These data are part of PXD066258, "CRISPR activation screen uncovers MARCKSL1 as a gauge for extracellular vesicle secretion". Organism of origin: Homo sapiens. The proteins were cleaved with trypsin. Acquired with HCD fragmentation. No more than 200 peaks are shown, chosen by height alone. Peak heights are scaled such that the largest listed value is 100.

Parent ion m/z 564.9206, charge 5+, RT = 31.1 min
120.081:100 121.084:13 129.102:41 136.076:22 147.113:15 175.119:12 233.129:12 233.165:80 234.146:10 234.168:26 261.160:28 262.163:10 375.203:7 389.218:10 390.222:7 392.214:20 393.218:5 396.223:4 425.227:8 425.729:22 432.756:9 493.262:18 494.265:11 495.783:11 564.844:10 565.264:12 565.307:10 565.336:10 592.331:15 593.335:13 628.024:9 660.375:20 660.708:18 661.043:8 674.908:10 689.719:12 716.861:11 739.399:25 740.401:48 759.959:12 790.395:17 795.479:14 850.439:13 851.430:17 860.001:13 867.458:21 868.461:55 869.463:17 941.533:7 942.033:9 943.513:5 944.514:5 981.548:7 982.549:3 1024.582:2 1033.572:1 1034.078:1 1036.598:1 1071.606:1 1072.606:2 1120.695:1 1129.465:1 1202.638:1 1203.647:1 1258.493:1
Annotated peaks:
- 175.12: y1 +R
- 432.76: y7^2
- 1120.70: y9 +KK
- 674.91: y11^2 +LD
- 759.96: y13^2 +GI
- 795.48: y14^2 +A
- 860.00: y15^2 +E
- 941.53: y16^2 +Y
- 628.02: y16^3
- 660.38: y17^3 +P
- 1033.57: y18^2 +S
- 261.16: b2 +FI
- 375.20: b3 +N
- 981.55: y17-17^2
- 233.17: a2
- 396.22: internal INPA
- 565.34: internal PAIVSP
- 120.08: F immonium
- 136.08: Y immonium
- 121.08: F immonium 13C
- 234.17: a2 13C
- 262.16: b2 13C
- 660.71: y17^3 13C
- 661.04: y17^3 13C2
- 942.03: y16^2 13C
- 1034.08: y18^2 13C
Peptide call: FINPAIVSPYEAGILDKKPPPRIER
Certainty: 0.90
PTMs: none
Elemental formula: C131H210N34O35
Precursor mass error: -1.1 ppm
Intensity explained: 47%
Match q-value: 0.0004
Observed mass: 2819.567 Da